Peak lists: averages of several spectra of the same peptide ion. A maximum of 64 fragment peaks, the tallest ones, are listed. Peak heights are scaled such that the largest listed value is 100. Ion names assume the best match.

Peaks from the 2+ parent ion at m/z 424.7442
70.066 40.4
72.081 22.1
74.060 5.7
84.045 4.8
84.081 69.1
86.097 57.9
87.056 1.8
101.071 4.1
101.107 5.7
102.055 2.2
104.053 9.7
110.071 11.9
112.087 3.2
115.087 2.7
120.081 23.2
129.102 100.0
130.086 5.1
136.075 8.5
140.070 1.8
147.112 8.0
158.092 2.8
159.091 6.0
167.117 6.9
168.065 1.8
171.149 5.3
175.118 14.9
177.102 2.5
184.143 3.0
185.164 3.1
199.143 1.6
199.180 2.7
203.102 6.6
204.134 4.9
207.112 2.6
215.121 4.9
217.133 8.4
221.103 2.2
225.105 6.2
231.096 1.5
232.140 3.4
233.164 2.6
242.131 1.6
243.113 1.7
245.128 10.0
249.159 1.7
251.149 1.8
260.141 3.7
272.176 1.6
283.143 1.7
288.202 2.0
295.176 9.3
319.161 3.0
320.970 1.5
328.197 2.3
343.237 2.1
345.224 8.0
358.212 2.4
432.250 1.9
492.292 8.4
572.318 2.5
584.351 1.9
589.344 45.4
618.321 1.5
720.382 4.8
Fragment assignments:
y(1) +R: 175.118
y(2) +G: 232.140
y(3) +I: 345.224
y(4) +F: 492.292
y(5) +P: 589.344
y(5) 2+: 295.176
y(6) +M: 720.382
b(2) +KM: 260.141
y(1)-NH3: 158.092
y(3)-NH3: 328.197
y(5)-NH3: 572.318
b(2)-H2O: 242.131
b(2)-NH3: 243.113
a(1): 101.107
internal-PF-CO: 217.133
internal-PF: 245.128
internal-PFI: 358.212
imm. P: 70.066
imm. K-NH3: 84.081
imm. L/I: 86.097
imm. M: 104.053
imm. R-NH3: 112.087
imm. F: 120.081
Possible identities:
1) KMPFIGR (confidence 99%)
Modifications: none
Calculated monoisotopic mass: 847.4738 Da
Share of listed intensity explained: 56%
Backbone bonds with an ion: 6 of 6
Protein: Sphingosine-1-phosphate lyase 1 (Sgpl1, Q8R0X7)
Organism: Mus musculus
Order not shown by the fragments: none

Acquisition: The sample comes from Mus musculus. Fragmentation type: HCD.